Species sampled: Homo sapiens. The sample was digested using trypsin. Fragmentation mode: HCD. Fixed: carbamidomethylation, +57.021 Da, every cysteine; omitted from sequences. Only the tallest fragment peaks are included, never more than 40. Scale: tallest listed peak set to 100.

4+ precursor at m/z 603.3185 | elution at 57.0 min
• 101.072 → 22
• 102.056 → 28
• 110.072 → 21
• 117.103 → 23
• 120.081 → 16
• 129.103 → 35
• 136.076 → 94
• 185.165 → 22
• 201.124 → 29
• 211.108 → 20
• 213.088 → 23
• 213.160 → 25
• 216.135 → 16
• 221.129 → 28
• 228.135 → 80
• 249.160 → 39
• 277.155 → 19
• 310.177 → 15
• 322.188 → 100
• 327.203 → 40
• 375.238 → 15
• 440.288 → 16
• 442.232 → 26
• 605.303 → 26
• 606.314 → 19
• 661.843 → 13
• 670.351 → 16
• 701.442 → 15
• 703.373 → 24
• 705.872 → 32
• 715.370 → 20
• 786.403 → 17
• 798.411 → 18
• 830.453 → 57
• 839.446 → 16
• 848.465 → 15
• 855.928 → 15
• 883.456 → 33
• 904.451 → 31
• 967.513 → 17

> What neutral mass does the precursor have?
2409.245 Da [(m/z − 1.00728) × 4].

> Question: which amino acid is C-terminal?
It is arginine (R).

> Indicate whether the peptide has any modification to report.
No.

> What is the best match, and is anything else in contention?
VQVLYPDGQAQMIHPKPADFR, probability 99%

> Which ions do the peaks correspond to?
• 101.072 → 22 imm Q
• 102.056 → 28 unknown
• 110.072 → 21 imm H
• 117.103 → 23 unknown
• 120.081 → 16 imm F
• 129.103 → 35 unknown
• 136.076 → 94 imm Y
• 185.165 → 22 internal-VL-CO
• 201.124 → 29 unknown
• 211.108 → 20 b2-NH3
• 213.088 → 23 internal-PD
• 213.160 → 25 internal-VL
• 216.135 → 16 unknown
• 221.129 → 28 unknown
• 228.135 → 80 b2
• 249.160 → 39 internal-LY-CO
• 277.155 → 19 internal-LY
• 310.177 → 15 b3-NH3
• 322.188 → 100 y2
• 327.203 → 40 b3
• 375.238 → 15 unknown
• 440.288 → 16 b4
• 442.232 → 26 unknown
• 605.303 → 26 y5
• 606.314 → 19 unknown
• 661.843 → 13 y11-NH3++
• 670.351 → 16 y11++
• 701.442 → 15 unknown
• 703.373 → 24 unknown
• 705.872 → 32 y12++
• 715.370 → 20 unknown
• 786.403 → 17 unknown
• 798.411 → 18 y14++
• 830.453 → 57 y7
• 839.446 → 16 unknown
• 848.465 → 15 unknown
• 855.928 → 15 y15++
• 883.456 → 33 unknown
• 904.451 → 31 y16++
• 967.513 → 17 y8

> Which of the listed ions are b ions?
b2, b3 and b4.

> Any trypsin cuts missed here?
The peptide contains none.